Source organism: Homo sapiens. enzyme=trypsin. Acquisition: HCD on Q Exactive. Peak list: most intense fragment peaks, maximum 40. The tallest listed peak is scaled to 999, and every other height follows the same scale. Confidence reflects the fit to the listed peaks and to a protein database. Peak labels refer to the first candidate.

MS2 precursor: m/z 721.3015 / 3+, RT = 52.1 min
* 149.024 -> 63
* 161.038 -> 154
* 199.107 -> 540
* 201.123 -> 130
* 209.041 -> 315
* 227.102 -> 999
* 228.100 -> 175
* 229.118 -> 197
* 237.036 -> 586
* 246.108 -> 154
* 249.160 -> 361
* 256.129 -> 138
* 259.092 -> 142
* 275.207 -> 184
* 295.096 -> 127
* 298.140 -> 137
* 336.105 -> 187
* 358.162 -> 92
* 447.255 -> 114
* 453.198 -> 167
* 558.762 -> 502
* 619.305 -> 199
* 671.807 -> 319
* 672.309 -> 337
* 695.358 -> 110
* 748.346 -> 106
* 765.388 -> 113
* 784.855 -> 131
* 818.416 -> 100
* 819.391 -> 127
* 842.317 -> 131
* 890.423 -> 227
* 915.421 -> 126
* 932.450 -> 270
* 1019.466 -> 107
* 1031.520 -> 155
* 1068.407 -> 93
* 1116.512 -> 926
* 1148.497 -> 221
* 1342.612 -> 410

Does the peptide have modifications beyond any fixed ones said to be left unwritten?
Yes, the peptide bears methylthio (MMTS) blocking on C2.

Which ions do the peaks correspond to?
275.207 y2+; 447.255 y4+; 619.305 y6+; 748.346 y7+; 819.391 y8+; 890.423 y9+; 1019.466 y10+; 1116.512 y11+; 558.762 y11++; 1342.612 y13+; 671.807 y13++; 784.855 y15++; 237.036 b2+; 336.105 b3+; 209.041 a2+; 199.107 EP-CO internal; 201.123 VE-CO internal; 227.102 EP internal; 229.118 VE internal; 259.092 EE internal; 298.140 PEA internal; 358.162 VEE internal; 453.198 EPEP internal; 672.309 y13++ isotope

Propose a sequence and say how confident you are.
SC(+45.99)VEEPEPEPEAAEGDGDKK
Estimated probability: 99%
Other possibilities: none

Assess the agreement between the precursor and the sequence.
Calc. m/z 721.3015, error 0.0 ppm.

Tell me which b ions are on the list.
b2 and b3.

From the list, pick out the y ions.
y2, y4, y6, y7, y8, y9, y10, y11, y13 and y15.